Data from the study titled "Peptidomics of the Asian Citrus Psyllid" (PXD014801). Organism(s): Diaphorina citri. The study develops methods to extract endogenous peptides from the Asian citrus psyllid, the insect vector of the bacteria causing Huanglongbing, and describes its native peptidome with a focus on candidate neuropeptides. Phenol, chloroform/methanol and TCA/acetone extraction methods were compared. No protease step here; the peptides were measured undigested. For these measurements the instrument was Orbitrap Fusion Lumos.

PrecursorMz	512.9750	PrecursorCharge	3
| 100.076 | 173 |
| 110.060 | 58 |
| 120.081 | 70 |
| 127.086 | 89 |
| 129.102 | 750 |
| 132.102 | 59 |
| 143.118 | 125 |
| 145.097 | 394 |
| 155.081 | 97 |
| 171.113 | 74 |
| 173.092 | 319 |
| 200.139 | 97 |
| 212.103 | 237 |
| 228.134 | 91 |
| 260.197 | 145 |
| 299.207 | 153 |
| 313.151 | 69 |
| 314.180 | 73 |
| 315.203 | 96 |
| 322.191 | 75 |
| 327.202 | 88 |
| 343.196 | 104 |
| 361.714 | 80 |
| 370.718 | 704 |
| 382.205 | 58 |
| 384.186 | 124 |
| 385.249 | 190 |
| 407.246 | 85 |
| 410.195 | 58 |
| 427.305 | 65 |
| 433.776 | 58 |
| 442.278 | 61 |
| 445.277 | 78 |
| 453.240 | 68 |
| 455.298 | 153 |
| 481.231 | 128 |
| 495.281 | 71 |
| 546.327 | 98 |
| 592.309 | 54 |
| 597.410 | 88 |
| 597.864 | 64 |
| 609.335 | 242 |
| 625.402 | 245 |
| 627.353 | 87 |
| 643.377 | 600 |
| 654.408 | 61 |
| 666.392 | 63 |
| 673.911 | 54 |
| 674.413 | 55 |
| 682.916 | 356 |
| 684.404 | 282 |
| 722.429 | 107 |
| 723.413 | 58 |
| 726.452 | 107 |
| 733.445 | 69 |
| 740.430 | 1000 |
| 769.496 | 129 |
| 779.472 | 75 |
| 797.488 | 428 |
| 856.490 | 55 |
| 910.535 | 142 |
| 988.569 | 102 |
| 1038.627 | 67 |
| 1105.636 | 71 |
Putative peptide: ATGLGVKGLPPTNAKL
Estimated probability: 99%
Calculated mass: 1535.9035 Da; Precursor mass error: -0.2 ppm; Share of listed intensity explained: 70%; Bonds covered: 13 of 15; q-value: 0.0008; Source protein: Regucalcin-like (LOC103519478, A0A3Q0JE89); Protein's organism: Diaphorina citri; Precursor neutral mass: 1535.903 Da; Order not shown by the fragments: G5-V6, N13-A14
Peaks accounted for: 132.102 -> y1 | 260.197 -> y2 | 445.277 -> y4 | 546.327 -> y5 | 643.377 -> y6 | 322.191 -> y6(2+) | 740.430 -> y7 | 370.718 -> y7(2+) | 910.535 -> y9 | 1038.627 -> y10 | 597.864 -> y12(2+) | 654.408 -> y13(2+) | 682.916 -> y14(2+) | 733.445 -> y15(2+) | 173.092 -> b2 | 343.196 -> b4 | 684.404 -> b8 | 797.488 -> b9 | 361.714 -> y7-H2O(2+) | 673.911 -> y14-H2O(2+) | 155.081 -> b2-H2O | 212.103 -> b3-H2O | 382.205 -> b5-H2O | 666.392 -> b8-H2O | 779.472 -> b9-H2O | 145.097 -> a2 | 315.203 -> a4 | 769.496 -> a9 | 143.118 -> int. GL-CO | 171.113 -> int. GL | 200.139 -> int. AK | 228.134 -> int. GLG | 299.207 -> int. KGL | 313.151 -> int. PTN | 314.180 -> int. NAK | 327.202 -> int. GLGV | 384.186 -> int. PTNA | 609.335 -> int. PPTNAK | 674.413 -> y14-H2O(2+) iso1